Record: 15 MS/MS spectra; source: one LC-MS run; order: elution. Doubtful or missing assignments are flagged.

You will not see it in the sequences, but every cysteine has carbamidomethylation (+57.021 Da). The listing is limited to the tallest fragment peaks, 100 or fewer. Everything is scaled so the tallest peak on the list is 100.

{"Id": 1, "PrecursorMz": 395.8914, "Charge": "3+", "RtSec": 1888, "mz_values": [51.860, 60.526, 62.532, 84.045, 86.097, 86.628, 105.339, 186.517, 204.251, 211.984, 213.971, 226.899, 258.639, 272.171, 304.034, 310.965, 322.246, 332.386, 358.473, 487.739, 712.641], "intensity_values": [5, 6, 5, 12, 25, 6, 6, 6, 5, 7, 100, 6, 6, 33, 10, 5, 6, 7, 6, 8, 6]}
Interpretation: unassigned

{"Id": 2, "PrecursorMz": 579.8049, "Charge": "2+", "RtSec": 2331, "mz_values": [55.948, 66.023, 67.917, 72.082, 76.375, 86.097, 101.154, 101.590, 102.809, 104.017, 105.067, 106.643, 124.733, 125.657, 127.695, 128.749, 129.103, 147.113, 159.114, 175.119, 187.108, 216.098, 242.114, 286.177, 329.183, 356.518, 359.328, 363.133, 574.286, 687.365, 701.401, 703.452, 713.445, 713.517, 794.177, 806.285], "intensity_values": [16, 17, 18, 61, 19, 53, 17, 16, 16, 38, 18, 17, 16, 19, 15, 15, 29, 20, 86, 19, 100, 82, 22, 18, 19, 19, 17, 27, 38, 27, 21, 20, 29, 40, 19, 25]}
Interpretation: none found

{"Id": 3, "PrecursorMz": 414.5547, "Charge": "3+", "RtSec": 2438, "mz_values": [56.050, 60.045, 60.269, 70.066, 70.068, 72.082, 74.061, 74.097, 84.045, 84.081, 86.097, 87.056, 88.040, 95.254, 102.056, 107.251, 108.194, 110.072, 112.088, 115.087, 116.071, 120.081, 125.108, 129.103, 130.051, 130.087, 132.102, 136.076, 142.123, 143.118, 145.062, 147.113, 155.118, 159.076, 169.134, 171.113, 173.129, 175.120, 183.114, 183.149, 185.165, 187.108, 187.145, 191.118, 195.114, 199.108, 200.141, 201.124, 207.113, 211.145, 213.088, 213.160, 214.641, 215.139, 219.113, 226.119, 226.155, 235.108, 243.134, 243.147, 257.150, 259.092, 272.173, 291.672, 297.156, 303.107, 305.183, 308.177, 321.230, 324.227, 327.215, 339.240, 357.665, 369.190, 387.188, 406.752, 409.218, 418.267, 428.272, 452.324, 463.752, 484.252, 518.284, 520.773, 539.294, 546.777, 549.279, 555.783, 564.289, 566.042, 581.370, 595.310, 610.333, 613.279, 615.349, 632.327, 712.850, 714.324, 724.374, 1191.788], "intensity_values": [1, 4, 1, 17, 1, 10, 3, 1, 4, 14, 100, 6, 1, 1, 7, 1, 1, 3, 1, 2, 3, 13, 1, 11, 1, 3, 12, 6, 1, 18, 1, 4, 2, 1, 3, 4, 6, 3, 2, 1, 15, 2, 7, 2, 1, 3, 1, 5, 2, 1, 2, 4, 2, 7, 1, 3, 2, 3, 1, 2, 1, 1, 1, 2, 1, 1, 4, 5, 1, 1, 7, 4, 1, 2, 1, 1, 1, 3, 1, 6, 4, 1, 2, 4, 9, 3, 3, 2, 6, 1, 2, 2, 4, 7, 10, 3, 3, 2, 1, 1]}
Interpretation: no reliable match

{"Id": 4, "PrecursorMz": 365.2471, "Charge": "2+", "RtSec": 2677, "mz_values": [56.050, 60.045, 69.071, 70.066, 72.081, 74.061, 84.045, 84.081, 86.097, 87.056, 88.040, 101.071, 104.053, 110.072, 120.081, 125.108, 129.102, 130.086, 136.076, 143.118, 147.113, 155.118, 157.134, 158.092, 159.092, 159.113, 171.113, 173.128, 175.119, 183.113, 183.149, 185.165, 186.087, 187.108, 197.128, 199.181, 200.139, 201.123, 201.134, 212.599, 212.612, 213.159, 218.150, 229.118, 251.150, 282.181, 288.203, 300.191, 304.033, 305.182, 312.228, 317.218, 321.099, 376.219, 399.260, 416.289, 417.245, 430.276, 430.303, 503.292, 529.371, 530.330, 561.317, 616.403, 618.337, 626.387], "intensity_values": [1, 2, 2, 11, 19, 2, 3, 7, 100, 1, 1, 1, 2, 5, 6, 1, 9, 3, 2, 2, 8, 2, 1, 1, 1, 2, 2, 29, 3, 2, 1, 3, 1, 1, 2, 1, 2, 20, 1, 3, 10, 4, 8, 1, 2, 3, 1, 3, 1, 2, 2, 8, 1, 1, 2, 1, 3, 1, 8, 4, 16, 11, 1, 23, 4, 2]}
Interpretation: LSVIVAK
Match confidence: 0.95
Marked peaks:
ion	m/z
imm. S	60.045
imm. V	72.081
imm. K-NH3	84.081
imm. L/I	86.097
y1-H2O	129.102
y1-NH3	130.086
int. VA-CO	143.118
y1	147.113
int. SV-CO	159.113
int. VA	171.113
a2	173.128
b2-H2O	183.113
int. VI-CO	185.165
int. SV	187.108
y2-H2O	200.139
b2	201.123
int. VI	213.159
y2	218.150
b3-H2O	282.181
b3	300.191
int. VIV	312.228
y3	317.218
int. SVIV	399.260
y4	430.303
y5	529.371
y6	616.403

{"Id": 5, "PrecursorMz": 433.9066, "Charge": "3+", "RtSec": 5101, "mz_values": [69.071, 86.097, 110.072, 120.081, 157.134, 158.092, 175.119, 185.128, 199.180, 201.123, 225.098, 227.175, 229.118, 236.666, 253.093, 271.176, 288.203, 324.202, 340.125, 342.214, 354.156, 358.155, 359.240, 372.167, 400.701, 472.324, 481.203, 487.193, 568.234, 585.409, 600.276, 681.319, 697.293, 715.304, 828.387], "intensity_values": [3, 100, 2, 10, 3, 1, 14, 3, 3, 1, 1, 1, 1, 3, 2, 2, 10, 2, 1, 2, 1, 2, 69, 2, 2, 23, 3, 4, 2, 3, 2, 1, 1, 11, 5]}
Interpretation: [Acetyl]-PAPVSQTFAALR
Match confidence: 0.30
Marked peaks:
ion	m/z
imm. L/I	86.097
imm. F	120.081
int. AL-CO	157.134
y1-NH3	158.092
y1	175.119
int. AL	185.128
y2-NH3	271.176
y2	288.203
y3-NH3	342.214
y3	359.240

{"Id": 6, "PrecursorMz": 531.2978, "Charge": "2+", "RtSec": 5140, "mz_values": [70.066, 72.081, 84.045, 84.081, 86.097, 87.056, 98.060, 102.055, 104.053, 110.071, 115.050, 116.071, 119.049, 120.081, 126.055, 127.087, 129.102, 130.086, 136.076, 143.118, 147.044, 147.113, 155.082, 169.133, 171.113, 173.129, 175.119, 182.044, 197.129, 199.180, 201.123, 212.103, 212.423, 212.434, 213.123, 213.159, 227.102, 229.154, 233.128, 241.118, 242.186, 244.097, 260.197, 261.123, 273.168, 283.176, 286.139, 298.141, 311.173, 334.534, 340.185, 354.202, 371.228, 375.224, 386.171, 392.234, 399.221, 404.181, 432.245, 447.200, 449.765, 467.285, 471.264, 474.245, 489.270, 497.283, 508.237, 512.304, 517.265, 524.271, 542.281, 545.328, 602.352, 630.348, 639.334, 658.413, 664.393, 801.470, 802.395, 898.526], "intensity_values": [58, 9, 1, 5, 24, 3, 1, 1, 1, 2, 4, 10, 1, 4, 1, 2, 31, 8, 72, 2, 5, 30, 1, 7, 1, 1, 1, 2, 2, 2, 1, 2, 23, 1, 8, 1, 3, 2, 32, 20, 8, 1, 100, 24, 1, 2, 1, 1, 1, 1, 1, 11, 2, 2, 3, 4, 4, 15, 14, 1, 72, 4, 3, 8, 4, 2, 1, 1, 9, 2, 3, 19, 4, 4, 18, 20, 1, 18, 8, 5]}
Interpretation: unknown

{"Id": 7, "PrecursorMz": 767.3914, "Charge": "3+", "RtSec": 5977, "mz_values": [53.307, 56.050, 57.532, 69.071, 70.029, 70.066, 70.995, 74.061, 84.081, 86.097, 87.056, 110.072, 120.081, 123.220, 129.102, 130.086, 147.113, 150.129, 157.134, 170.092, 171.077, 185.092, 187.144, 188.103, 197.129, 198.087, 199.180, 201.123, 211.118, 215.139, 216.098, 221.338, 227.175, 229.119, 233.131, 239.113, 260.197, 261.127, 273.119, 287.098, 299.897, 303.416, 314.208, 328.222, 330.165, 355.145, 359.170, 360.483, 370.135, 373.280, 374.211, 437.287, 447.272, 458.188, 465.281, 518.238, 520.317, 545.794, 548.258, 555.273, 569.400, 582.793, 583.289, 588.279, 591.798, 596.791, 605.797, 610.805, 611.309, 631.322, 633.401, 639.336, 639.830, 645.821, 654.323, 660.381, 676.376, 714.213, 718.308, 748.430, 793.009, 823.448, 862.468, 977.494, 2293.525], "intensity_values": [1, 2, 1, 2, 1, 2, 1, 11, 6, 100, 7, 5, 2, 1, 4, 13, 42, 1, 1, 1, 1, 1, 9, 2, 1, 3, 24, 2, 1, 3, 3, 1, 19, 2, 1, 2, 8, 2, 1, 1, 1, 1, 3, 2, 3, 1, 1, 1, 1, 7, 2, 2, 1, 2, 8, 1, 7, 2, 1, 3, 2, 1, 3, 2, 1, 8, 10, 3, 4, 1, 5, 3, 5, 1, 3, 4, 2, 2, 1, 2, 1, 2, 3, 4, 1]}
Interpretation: none found

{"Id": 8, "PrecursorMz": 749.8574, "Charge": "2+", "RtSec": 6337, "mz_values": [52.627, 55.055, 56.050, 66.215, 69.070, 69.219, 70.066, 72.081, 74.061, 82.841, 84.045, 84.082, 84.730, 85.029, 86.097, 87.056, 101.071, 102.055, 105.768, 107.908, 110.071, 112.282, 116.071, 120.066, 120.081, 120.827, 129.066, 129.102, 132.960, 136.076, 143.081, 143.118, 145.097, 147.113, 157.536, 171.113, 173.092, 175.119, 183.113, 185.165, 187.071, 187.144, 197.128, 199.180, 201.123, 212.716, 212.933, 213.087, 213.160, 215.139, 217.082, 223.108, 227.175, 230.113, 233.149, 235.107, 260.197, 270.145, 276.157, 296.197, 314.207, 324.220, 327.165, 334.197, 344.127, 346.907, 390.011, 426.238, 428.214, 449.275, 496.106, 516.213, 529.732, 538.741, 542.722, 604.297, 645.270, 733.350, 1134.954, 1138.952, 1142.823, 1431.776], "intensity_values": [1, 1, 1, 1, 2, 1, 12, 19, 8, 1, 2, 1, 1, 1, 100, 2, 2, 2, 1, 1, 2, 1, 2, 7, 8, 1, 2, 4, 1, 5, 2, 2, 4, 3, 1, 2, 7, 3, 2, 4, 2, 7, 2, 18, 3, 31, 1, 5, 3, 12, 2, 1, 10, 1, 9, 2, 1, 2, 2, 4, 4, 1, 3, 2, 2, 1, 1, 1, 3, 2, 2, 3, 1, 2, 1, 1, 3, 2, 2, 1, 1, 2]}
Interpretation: unidentified

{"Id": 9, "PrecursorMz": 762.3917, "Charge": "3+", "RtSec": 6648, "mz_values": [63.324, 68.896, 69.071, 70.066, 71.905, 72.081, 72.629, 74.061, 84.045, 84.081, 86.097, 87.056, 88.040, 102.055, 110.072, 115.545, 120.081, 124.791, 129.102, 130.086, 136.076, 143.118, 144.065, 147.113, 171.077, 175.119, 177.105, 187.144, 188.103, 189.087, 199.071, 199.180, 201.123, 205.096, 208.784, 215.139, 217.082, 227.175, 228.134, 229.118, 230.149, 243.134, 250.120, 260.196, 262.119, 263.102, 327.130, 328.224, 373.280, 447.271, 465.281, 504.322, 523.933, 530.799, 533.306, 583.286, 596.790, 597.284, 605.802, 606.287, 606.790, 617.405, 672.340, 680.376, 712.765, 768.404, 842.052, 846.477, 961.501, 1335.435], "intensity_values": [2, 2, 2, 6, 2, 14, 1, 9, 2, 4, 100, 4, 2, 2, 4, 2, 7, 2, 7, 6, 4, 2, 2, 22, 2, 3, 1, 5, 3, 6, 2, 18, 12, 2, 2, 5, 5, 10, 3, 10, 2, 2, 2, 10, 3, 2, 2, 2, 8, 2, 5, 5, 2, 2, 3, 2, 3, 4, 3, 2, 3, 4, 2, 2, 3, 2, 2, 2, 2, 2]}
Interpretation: unknown

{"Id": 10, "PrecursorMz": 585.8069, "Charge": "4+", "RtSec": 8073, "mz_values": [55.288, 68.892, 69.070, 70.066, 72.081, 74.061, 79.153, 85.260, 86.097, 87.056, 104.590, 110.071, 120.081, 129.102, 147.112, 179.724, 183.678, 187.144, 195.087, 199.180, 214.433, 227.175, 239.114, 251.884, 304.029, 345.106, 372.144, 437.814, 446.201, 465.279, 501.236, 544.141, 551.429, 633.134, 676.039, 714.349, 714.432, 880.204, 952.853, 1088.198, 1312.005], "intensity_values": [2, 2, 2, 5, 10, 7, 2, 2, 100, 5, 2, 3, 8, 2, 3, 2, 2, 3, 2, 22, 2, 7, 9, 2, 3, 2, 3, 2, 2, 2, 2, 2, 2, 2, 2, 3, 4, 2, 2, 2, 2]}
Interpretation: no confident match

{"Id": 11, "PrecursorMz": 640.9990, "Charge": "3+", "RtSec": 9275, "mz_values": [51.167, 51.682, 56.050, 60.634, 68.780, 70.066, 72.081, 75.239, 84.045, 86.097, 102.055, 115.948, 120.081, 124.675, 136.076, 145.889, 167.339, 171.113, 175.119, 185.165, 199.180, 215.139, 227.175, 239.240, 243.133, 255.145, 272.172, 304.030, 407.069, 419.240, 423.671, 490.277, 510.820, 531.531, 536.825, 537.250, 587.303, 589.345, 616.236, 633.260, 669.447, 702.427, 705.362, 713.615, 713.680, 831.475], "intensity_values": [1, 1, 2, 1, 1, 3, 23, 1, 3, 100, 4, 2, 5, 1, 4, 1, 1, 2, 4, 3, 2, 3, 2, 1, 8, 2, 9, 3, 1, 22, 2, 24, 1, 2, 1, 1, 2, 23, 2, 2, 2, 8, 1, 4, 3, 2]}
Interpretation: no confident match

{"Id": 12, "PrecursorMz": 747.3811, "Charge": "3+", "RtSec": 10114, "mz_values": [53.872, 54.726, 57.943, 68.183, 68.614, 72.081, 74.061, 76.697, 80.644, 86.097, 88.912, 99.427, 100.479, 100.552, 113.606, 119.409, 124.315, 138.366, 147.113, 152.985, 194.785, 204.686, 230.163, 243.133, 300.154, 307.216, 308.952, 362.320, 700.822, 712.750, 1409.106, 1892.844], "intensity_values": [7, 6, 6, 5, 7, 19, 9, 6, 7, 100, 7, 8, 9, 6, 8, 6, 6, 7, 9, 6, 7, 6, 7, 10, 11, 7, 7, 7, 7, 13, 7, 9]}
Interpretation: unknown

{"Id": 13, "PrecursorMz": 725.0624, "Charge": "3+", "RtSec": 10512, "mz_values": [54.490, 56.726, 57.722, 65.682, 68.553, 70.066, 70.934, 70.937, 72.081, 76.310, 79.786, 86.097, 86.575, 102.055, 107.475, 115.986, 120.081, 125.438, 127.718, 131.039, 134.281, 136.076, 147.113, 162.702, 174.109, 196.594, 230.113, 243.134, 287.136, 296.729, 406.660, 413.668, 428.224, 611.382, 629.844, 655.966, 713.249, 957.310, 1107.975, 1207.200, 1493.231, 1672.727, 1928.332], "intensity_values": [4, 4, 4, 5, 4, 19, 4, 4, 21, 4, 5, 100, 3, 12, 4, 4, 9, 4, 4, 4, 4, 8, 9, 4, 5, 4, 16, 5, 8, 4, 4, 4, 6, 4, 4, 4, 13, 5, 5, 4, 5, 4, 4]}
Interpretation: none found

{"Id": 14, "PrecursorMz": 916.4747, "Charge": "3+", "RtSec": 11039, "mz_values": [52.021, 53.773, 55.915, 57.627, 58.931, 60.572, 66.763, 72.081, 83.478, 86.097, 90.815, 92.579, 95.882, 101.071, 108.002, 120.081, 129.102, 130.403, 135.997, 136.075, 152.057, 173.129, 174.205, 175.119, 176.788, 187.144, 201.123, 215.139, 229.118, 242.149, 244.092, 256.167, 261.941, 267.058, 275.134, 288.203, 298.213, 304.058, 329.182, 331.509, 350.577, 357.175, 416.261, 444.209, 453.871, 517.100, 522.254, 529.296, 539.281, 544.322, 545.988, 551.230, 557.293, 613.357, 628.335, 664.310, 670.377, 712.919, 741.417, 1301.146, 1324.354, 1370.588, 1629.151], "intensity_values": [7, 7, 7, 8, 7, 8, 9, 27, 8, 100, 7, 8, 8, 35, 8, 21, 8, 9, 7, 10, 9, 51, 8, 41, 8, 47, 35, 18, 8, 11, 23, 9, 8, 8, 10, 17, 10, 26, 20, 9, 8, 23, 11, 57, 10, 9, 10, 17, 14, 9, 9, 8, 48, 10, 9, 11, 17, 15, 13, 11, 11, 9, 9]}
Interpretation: unassigned

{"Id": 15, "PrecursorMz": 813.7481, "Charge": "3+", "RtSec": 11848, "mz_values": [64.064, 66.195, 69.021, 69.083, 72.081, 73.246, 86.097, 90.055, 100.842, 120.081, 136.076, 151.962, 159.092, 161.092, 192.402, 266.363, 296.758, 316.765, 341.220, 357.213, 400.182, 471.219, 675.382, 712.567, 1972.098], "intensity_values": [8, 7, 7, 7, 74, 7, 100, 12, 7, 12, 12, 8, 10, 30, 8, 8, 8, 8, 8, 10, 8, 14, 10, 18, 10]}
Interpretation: unassigned

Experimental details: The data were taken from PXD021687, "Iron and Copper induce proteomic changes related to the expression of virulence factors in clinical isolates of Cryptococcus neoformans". The sample is from Cryptococcus neoformans VNI. Cells were broken by bead beating in lysis buffer and the cytoplasmic extract was cleaned on a concentrator gel. Proteins were reduced, alkylated and digested in-gel with trypsin. Label-free nanoLC-MS/MS was run on an EASY-nLC1000 with a Q Exactive HF. The sample: strain: clinical isolate 2807 (VNI); material: cytoplasmic protein extract of yeast cells; medium: minimal medium. Peptides were generated by digestion with trypsin. Measured on Q Exactive HF.